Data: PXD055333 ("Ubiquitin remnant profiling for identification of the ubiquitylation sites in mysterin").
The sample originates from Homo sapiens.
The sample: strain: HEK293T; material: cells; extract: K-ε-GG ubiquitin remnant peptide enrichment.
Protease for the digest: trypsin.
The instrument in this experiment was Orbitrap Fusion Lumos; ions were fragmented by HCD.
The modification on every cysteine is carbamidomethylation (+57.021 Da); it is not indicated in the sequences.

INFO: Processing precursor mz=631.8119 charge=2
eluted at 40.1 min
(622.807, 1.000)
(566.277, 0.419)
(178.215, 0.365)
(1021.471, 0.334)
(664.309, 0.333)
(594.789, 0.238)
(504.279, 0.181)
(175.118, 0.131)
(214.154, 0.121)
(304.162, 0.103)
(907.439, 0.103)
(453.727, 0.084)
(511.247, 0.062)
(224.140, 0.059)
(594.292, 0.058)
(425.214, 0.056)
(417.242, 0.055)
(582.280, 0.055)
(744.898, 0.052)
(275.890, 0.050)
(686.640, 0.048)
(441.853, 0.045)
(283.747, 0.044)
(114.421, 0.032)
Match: QLDK[+114.0429]CSIER, probability 0.99
Protein's organism: Homo sapiens | Order taken from the database: Q1-L2
Annotated peaks: 175.12 (y1), 304.16 (y2), 417.24 (y3), 504.28 (y4), 664.31 (y5), 453.73 (y6^2), 1021.47 (y7), 511.25 (y7^2), 224.14 (b2-H2O), 582.28 (b4-NH3), 214.15 (a2), 622.81 (parent-H2O^2)